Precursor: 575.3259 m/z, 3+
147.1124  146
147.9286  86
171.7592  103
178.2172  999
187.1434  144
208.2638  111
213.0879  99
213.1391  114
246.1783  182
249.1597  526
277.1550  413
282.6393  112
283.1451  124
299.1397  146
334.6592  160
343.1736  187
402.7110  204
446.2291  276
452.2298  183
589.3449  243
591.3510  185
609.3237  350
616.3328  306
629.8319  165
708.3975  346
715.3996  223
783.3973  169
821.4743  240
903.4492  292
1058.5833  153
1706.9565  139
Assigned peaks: 147.11: y1; 249.16: a2; 277.16: b2; 446.23: y4; 616.33: y6; 715.40: y7; 1058.58: y9
Call: IYLYLTK(gg)VGISPDK - 0.90
Molecular formula: C81H130N18O23; Calculated mass: 1722.9556 Da; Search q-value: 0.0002; Source protein: Glycine--tRNA ligase (GARS1, P41250); Taxon: Homo sapiens

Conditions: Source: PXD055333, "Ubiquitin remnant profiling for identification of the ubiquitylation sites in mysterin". Sample organism: Homo sapiens. Cleavage enzyme: trypsin. Note that the data were acquired on Orbitrap Fusion Lumos with HCD fragmentation.